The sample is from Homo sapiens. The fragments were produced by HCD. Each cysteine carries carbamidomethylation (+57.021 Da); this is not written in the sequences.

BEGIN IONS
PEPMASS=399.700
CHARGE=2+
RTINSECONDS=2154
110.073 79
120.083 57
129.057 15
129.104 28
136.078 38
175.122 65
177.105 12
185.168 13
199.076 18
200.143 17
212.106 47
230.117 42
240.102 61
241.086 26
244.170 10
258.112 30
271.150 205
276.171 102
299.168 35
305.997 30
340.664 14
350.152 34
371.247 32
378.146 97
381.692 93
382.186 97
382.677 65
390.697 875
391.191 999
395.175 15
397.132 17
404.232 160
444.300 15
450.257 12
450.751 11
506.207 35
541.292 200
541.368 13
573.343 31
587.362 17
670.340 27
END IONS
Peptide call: QEHQTR (0.90)
Modifications: none
Molecular formula: C31H51N13O12
Theoretical neutral mass: 797.3780 Da
Explained intensity: 80%
Cleavages seen: 5 of 5
Neutral mass: 797.385 Da
Stretches of unproven order: none
Marked peaks: 175.122 -> y(1)+; 276.171 -> y(2)+; 404.232 -> y(3)+; 541.292 -> y(4)+; 271.150 -> y(4)++; 670.340 -> y(5)+; 258.112 -> b(2)+; 395.175 -> b(3)+; 240.102 -> b(2)-H2O+; 241.086 -> b(2)-NH3+; 378.146 -> b(3)-NH3+; 506.207 -> b(4)-NH3+; 230.117 -> a(2)+; 390.697 -> precursor-H2O++; 391.191 -> precursor-NH3++; 110.073 -> immonium H